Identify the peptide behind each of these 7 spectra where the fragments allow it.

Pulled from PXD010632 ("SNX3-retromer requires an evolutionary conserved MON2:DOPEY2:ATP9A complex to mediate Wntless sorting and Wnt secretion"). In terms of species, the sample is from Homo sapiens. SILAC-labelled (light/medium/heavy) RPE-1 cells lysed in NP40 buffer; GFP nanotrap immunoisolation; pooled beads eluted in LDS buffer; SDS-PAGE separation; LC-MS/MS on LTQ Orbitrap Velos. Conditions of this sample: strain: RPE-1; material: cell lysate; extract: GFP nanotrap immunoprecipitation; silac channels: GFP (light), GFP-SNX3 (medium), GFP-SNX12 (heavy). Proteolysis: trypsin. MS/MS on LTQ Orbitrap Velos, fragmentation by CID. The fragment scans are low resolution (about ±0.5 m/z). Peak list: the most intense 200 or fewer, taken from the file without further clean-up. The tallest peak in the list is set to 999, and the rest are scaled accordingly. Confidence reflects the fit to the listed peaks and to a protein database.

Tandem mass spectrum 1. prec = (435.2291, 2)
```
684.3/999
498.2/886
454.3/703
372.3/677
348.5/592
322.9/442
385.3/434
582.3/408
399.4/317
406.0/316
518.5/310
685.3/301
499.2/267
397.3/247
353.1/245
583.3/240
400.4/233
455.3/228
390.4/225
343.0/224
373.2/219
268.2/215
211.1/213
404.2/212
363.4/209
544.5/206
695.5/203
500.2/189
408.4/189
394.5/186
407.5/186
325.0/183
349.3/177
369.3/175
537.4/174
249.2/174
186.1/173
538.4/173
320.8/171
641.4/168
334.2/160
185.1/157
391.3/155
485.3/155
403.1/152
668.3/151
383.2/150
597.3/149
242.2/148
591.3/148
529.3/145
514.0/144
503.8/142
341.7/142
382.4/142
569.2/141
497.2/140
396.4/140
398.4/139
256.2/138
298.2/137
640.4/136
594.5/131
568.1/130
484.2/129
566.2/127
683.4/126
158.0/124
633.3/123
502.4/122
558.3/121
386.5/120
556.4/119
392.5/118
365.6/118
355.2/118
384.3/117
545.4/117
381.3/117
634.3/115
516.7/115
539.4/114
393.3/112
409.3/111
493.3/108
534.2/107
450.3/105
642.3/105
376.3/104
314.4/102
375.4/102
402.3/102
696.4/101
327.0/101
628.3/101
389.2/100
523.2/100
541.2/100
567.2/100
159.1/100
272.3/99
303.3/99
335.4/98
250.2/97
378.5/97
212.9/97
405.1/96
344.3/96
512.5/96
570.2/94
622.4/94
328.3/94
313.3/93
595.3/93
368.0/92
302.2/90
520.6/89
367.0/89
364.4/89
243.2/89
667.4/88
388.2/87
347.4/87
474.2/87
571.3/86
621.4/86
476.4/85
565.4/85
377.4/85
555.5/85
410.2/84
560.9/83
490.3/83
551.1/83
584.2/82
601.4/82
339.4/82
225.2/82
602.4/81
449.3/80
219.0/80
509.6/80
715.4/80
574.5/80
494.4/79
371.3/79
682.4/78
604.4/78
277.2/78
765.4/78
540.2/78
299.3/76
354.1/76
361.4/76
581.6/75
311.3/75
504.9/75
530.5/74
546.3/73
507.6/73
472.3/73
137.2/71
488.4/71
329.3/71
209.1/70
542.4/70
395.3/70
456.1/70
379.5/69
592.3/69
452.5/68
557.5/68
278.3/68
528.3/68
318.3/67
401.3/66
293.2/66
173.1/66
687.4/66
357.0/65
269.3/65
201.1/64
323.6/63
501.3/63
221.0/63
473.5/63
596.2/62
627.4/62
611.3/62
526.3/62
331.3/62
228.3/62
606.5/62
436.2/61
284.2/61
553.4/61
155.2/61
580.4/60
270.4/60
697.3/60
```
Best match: NAWLAER[Label:13C(6)15N(4)]
Estimated probability: 98%
Other candidates: n/a
Mods: a heavy SILAC label on R7
Monoisotopic mass: 868.4431 Da
Source protein: 4'-phosphopantetheine phosphatase (PANK4, Q9NVE7)
Identified fragments: W immonium at 159.1, y1 at 185.1, b2 at 186.1, b3-NH3 at 355.2, b3 at 372.3, b3 iso1 at 373.2, y3 at 385.3, b4 at 485.3, y4 at 498.2, y4 iso1 at 499.2, b6-NH3 at 668.3, y5 at 684.3

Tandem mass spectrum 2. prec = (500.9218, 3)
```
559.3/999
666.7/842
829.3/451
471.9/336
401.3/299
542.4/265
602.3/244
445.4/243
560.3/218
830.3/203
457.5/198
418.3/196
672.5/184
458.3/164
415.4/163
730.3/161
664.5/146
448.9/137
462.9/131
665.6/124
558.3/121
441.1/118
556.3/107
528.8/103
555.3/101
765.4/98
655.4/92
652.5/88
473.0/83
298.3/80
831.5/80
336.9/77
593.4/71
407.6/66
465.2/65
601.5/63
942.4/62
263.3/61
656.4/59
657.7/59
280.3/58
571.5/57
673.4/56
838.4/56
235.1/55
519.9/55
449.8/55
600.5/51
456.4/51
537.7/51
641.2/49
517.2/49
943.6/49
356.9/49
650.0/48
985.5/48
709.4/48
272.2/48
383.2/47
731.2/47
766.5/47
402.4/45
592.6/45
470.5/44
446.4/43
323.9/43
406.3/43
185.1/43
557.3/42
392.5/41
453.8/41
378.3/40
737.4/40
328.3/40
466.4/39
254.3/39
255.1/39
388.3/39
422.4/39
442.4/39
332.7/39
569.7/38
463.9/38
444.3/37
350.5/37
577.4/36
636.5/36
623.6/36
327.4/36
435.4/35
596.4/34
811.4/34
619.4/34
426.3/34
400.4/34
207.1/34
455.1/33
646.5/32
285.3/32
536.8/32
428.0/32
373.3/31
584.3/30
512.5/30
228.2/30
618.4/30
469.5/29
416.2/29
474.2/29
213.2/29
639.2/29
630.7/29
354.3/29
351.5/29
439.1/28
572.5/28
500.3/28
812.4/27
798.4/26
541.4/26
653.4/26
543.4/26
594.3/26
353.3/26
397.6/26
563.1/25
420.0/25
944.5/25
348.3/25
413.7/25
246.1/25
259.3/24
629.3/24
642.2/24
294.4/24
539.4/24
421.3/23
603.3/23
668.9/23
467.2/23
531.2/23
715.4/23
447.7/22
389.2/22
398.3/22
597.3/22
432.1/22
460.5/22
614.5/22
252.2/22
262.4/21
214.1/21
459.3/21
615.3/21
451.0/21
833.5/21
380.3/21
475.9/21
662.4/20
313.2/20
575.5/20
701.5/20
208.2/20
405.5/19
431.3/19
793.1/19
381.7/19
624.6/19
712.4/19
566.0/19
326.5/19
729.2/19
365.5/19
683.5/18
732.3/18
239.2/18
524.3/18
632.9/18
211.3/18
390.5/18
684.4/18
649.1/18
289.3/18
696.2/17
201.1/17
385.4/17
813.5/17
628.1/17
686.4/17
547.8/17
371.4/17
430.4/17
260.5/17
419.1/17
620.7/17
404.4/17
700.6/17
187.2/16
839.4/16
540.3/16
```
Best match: DGTHFGDVLNFLR[Label:13C(6)15N(4)]
Estimated probability: 99%
Other candidates: n/a
Mods: a heavy SILAC label on R13
Monoisotopic mass: 1499.7396 Da
Source protein: BTB/POZ domain-containing protein KCTD7 (KCTD7, Q96MP8)
Identified fragments: y1 at 185.1, y2 at 298.3, b8++ at 415.4, y3 at 445.4, y3 iso1 at 446.4, b9-H2O++ or y12+++ at 462.9, b9++ at 471.9, b10++ at 528.8, y4-NH3 at 542.4, y4-NH3 iso1 at 543.4, b5 at 558.3, y4 at 559.3, y4 iso1 at 560.3, b11++ at 602.3, y5-NH3 at 655.4, y5 at 672.5, y5 iso1 at 673.4, b7 at 730.3, b7 iso1 at 731.2, b8 at 829.3, b8 iso1 at 830.3, b9 at 942.4

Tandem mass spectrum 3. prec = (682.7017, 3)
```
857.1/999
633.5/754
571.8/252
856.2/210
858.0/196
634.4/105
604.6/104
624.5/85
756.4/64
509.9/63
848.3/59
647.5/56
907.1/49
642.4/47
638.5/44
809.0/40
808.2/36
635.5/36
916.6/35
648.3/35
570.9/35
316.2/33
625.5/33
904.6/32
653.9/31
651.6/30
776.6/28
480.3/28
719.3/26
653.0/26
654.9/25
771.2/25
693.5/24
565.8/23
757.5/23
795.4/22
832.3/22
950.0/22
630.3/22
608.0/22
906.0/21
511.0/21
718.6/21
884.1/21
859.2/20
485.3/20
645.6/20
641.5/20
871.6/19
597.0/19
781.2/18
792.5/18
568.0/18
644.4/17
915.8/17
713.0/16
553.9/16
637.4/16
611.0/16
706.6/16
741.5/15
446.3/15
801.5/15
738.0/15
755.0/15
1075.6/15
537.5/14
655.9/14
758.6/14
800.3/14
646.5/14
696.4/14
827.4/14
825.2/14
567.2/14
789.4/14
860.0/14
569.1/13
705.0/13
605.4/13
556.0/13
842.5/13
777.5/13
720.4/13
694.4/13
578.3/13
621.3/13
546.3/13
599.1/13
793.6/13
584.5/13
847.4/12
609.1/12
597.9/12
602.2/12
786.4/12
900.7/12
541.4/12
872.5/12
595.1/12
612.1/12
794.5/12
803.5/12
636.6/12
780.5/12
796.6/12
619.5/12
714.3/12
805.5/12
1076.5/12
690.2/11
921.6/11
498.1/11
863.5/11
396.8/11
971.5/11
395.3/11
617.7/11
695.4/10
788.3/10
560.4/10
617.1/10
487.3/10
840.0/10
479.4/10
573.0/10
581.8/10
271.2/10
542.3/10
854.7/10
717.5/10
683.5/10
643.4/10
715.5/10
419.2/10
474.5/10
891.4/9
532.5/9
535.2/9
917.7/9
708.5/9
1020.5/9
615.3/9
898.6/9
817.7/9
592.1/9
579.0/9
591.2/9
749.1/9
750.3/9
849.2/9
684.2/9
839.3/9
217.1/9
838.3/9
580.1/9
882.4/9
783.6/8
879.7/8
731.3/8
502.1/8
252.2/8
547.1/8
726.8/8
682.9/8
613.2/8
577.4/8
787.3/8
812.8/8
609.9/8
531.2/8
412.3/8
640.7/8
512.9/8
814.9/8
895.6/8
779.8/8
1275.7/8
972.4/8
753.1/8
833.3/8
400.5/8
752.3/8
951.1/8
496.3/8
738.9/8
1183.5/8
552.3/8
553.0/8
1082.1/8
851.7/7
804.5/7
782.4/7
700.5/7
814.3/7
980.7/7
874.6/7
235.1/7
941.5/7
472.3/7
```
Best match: FSVPGFK[Label:13C(6)15N(2)]AEGPEVDVNLPK[Label:13C(6)15N(2)]
Estimated probability: 98%
Other candidates: n/a
Mods: a heavy SILAC label on K7 and a heavy SILAC label on K19
Monoisotopic mass: 2045.0804 Da
Source protein: Neuroblast differentiation-associated protein AHNAK (AHNAK, Q09666)
Identified fragments: b3-H2O at 316.2, y9++ at 509.9, y16+++ at 571.8, y17+++ at 604.6, y12++ at 638.5, y6 at 693.5, y6 iso1 at 694.4, y16++ at 857.1, y18++ at 950.0

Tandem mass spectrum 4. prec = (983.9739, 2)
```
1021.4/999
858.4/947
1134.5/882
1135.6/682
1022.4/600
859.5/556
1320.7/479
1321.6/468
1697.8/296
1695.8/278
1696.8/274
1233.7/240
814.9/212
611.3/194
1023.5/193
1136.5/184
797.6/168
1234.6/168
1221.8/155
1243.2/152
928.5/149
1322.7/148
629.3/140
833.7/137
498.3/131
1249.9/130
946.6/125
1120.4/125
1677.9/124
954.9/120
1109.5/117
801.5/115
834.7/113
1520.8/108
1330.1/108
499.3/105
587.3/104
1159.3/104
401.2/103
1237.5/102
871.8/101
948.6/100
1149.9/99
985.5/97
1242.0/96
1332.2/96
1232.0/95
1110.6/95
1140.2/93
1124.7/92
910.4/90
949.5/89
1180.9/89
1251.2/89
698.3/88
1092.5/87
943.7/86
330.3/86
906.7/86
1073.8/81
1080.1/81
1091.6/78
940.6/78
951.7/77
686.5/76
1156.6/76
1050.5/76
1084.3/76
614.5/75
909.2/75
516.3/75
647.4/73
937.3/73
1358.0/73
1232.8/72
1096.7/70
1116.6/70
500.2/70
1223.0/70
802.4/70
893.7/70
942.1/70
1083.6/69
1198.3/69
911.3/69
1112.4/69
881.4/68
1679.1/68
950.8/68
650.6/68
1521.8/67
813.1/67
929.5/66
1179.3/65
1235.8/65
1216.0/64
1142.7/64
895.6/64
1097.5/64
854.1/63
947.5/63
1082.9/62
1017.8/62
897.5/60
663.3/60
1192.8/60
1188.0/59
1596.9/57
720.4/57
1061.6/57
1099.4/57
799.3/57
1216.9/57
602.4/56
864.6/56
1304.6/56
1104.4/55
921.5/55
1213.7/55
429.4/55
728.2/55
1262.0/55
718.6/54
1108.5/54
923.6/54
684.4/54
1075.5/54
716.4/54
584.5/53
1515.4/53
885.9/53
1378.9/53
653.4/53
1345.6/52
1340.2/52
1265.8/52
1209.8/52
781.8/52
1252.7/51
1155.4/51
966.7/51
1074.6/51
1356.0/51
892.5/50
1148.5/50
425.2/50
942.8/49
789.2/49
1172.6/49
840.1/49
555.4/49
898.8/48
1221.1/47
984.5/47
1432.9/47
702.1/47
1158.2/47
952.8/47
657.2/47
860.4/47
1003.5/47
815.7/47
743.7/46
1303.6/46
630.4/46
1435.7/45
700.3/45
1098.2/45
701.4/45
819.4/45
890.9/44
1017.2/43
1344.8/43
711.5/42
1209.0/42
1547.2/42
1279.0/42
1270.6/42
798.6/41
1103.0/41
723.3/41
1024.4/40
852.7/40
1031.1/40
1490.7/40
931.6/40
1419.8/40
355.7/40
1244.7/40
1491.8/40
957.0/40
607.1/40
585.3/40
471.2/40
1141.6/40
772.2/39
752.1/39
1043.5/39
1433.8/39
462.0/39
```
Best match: EGPYSISVLYGD[Carbamidomethyl]EEVPR
Estimated probability: 50%
Other candidates: EGPYSISVLYGDE[Carbamidomethyl]EVPR (20%); anything else (30%)
Positional isomers that this scan does not fully resolve.
Identified fragments, assuming the first: b5-H2O at 516.3, y5-H2O at 611.3, y5 or b6-H2O at 629.3, b6 at 647.4, b7-H2O at 716.4, y6 at 801.5, y6 iso1 at 802.4, y7 at 858.4, y7 iso1 at 859.5, b9-H2O at 928.5, b9-H2O iso1 at 929.5, b9 at 946.6, b9 iso1 at 947.5, y8-H2O at 1003.5, y8 at 1021.4, y8 iso1 at 1022.4, b10-H2O at 1091.6, b10 at 1109.5, b10 iso1 at 1110.6, y9 at 1134.5, y9 iso1 at 1135.6, y10 at 1233.7, y10 iso1 at 1234.6, y11-NH3 at 1303.6, y11 at 1320.7, y11 iso1 at 1321.6, y13 at 1520.8, y13 iso1 at 1521.8, b15 at 1695.8, b15 iso1 at 1696.8

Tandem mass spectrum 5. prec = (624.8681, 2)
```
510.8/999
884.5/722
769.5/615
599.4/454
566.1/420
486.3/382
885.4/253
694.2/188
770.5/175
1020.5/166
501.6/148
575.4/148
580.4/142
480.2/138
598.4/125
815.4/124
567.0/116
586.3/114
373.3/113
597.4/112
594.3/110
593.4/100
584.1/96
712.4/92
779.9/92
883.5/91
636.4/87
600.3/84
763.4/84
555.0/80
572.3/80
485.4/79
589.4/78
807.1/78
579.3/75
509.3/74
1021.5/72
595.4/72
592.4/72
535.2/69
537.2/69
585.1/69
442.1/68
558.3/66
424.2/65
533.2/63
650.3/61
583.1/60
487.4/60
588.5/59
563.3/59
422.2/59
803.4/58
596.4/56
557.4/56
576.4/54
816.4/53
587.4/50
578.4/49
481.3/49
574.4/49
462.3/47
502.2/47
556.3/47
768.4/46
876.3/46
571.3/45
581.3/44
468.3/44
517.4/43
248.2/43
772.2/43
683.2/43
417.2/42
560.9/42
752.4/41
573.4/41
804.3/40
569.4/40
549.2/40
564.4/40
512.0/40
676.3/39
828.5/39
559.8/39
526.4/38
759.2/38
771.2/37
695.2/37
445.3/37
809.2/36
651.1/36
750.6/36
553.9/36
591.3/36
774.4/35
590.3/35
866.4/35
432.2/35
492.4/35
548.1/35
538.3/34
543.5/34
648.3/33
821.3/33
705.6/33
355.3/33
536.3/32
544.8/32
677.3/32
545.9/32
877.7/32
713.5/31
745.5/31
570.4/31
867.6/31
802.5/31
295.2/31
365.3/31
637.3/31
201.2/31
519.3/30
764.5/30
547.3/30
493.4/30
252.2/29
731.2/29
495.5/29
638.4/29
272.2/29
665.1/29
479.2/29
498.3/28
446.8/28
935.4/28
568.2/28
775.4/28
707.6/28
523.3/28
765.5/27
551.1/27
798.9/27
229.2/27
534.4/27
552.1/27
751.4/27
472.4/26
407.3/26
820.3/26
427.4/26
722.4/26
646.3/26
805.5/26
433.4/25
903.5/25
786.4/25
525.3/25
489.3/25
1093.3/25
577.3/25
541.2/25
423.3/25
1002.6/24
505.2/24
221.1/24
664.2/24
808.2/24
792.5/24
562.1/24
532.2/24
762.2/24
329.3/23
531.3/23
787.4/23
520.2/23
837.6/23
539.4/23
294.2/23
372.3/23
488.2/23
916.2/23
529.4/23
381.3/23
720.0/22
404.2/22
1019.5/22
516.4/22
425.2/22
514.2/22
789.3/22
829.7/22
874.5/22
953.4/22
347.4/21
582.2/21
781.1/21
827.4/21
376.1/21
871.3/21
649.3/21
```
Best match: VEK[Label:13C(6)15N(2)]DGLILTSR[Label:13C(6)15N(4)]
Estimated probability: 99%
Other candidates: n/a
Mods: a heavy SILAC label on K3 and a heavy SILAC label on R11
Monoisotopic mass: 1247.7204 Da
Source protein: Parkinson disease protein 7 (PARK7, Q99497)
Identified fragments: y2 at 272.2, b3 at 365.3, y3 at 373.3, b4-H2O at 462.3, b4 at 480.2, b4 iso1 at 481.3, y4 at 486.3, y4 iso1 at 487.4, y9++ at 510.8, y10++ at 575.4, y5 at 599.4, y5 iso1 at 600.3, y6 at 712.4, y6 iso1 at 713.5, b7 at 763.4, b7 iso1 at 764.5, y7 at 769.5, y7 iso1 at 770.5, y8 at 884.5, y8 iso1 at 885.4, y9 at 1020.5, y9 iso1 at 1021.5

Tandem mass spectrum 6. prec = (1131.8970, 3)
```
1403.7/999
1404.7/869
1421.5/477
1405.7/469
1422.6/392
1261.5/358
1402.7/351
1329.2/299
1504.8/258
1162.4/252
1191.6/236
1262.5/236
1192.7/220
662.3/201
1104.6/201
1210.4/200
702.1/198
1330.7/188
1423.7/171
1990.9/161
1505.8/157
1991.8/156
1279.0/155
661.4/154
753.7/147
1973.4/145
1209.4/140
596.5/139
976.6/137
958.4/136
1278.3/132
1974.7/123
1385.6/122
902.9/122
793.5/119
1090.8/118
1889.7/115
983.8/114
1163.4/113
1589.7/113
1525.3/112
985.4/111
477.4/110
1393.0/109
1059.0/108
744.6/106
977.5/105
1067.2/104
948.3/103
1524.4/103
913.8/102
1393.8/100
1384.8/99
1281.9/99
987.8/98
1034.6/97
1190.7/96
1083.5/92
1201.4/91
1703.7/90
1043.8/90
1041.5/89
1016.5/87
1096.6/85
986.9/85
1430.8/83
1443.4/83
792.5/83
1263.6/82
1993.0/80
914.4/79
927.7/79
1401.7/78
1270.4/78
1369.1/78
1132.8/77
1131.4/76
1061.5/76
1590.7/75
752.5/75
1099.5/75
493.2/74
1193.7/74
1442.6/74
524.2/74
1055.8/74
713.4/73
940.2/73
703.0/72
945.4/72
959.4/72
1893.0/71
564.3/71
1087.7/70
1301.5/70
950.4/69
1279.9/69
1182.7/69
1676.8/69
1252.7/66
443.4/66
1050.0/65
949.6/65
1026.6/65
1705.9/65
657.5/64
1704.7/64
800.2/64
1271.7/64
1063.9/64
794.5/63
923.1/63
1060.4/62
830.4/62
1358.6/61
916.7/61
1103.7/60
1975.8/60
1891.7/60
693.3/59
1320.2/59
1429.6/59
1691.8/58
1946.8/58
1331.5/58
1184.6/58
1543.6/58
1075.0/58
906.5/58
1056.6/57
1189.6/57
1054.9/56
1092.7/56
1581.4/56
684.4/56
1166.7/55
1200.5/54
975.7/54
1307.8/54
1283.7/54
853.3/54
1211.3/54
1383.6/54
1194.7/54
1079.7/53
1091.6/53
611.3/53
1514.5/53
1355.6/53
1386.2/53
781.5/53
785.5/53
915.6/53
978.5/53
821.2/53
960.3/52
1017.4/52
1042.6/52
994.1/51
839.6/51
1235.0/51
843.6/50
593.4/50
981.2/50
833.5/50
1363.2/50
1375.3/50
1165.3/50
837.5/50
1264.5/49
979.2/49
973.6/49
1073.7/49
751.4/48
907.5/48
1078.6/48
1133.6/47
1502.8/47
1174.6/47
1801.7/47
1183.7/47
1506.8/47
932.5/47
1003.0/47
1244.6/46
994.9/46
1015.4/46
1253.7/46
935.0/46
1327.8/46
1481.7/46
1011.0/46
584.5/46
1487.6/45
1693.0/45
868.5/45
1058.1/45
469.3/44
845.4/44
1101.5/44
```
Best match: AFQYVETHGEVC[Carbamidomethyl]PANWTPDSPTIK[Label:2H(4)]PSPAASK[Label:2H(4)]
Estimated probability: 99%
Other candidates: n/a
Mods: carbamidomethylation on C12, a SILAC label on K24 and a SILAC label on K31
Monoisotopic mass: 3392.6587 Da
Source protein: Thioredoxin-dependent peroxide reductase, mitochondrial (PRDX3, P30048)
Identified fragments: y5 at 477.4, y12++ or y17-H2O+++ at 596.5, y7 at 661.4, y8 at 793.5, y8 iso1 at 794.5, y17++ at 902.9, y9 at 906.5, b8-H2O at 958.4, y19++ or b17-H2O++ at 986.9, b9-H2O at 1015.4, y28+++ or b9-NH3 at 1016.5, y20++ at 1067.2, y11 at 1104.6, b10 at 1162.4, b10 iso1 at 1163.4, y12-NH3 at 1174.6, y12 at 1191.6, y12 iso1 at 1192.7, b11 at 1261.5, b11 iso1 at 1262.5, y24++ at 1278.3, y26++ at 1393.0, y14 at 1403.7, y14 iso1 at 1404.7, b12 at 1421.5, b12 iso1 at 1422.6, y27++ at 1442.6, y15 at 1504.8, y15 iso1 at 1505.8, y28++ at 1524.4, b14 at 1589.7, b14 iso1 at 1590.7, b15 at 1703.7, b15 iso1 at 1704.7, b16 at 1889.7, b17 at 1990.9, b17 iso1 at 1991.8

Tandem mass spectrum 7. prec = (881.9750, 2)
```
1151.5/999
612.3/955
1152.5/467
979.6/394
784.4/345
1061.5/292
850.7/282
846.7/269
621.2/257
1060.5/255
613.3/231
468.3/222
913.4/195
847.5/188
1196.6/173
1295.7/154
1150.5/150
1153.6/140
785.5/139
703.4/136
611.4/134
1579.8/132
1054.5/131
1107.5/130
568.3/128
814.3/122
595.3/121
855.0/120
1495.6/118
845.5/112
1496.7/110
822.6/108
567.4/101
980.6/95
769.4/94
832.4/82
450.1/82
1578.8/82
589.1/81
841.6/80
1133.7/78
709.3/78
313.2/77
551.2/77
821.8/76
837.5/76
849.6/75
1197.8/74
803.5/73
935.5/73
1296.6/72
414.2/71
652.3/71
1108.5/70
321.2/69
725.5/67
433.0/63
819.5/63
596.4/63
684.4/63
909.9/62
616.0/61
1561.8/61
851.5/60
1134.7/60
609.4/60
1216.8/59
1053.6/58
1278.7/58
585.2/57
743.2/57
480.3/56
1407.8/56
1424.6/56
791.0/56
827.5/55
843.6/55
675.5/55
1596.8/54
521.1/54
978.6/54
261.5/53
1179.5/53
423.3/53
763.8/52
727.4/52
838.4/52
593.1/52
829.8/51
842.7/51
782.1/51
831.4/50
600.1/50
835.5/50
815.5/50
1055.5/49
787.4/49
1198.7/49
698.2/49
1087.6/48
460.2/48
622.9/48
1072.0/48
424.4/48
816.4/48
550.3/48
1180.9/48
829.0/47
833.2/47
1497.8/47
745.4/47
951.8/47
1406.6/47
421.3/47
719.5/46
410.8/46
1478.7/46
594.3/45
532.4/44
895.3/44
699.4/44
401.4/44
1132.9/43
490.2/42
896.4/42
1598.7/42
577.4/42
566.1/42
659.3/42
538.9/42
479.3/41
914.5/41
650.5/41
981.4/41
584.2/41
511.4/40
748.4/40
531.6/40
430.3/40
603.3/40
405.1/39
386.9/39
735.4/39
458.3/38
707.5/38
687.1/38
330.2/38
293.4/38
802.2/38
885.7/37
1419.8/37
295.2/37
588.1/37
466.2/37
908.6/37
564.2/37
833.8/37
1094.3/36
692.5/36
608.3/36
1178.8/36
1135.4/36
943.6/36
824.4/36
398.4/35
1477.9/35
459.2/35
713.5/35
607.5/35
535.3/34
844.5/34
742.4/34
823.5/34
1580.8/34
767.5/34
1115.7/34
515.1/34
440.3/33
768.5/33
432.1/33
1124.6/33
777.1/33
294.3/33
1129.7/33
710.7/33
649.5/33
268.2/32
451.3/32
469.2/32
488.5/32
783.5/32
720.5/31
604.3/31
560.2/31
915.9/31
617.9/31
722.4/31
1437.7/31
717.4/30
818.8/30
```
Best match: TR[Label:13C(6)15N(4)]AEVK[Label:13C(6)15N(2)]FEGDTLVNR[Label:13C(6)15N(4)]
Estimated probability: 99%
Other candidates: n/a
Mods: a heavy SILAC label on R2, a heavy SILAC label on K6 and a heavy SILAC label on R15
Monoisotopic mass: 1761.9368 Da
Source protein: Green fluorescent protein (GFP, P42212)
Identified fragments: b2 at 268.2, b3-H2O at 321.2, b4-H2O at 450.1, b4 at 468.3, b4 iso1 at 469.2, y4 at 511.4, b5-NH3 at 550.3, b5 at 567.4, y5-NH3 at 595.3, y5-NH3 iso1 at 596.4, y5 at 612.3, y5 iso1 at 613.3, b6 at 703.4, y6 at 727.4, y7 at 784.4, y7 iso1 at 785.5, b7-H2O at 832.4, b7-H2O iso1 at 833.2, y8 at 913.4, y8 iso1 at 914.5, b8 at 979.6, b8 iso1 at 980.6, y9 at 1060.5, b10 at 1151.5, b10 iso1 at 1152.5, y10 at 1196.6, y10 iso1 at 1197.8, y11-NH3 at 1278.7, y11 at 1295.7, y11 iso1 at 1296.6, b14-NH3 at 1561.8, b14 at 1578.8